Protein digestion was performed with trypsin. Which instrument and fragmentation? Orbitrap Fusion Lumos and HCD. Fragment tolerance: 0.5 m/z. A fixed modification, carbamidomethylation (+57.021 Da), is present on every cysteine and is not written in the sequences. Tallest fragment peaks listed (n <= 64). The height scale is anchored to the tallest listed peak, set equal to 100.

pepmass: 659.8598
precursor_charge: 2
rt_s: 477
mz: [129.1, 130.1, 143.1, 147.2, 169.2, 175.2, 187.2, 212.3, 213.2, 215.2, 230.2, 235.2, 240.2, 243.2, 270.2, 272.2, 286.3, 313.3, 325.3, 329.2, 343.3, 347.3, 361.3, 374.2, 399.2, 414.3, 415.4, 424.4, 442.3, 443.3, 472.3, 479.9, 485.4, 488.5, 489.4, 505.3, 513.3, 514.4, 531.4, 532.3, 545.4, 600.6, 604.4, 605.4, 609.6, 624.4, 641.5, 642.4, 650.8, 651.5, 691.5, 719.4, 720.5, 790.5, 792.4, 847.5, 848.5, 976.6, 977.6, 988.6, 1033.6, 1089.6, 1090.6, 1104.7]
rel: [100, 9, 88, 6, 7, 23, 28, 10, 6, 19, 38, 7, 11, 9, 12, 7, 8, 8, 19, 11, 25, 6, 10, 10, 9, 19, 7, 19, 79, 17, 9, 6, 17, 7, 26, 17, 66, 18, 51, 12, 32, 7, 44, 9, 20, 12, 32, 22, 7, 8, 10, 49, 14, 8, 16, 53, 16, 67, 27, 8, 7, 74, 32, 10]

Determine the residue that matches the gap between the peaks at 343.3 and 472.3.
Spacing 129.0 -> glutamate (E), residue mass 129.0.

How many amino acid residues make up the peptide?
Peptide length = 11 residues.

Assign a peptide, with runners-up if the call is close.
TKLEKDVMAQR
Estimated confidence: almost certain, 99%

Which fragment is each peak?
175.2 y1
212.3 b2-H2O
230.2 b2
286.3 y2-NH3
325.3 b3-H2O
343.3 b3
374.2 y3
424.4 y7++
472.3 b4
479.9 y8-H2O++
505.3 y4
545.4 y9++
604.4 y5
605.4 y5 iso1
609.6 y10++
650.8 p-H2O++
719.4 y6
720.5 y6 iso1
847.5 y7
848.5 y7 iso1
976.6 y8
977.6 y8 iso1
988.6 a9
1089.6 y9
1090.6 y9 iso1

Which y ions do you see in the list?
y1, y3, y4, y5, y6, y7, y8, y9 and y10.

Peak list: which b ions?
b2, b3 and b4.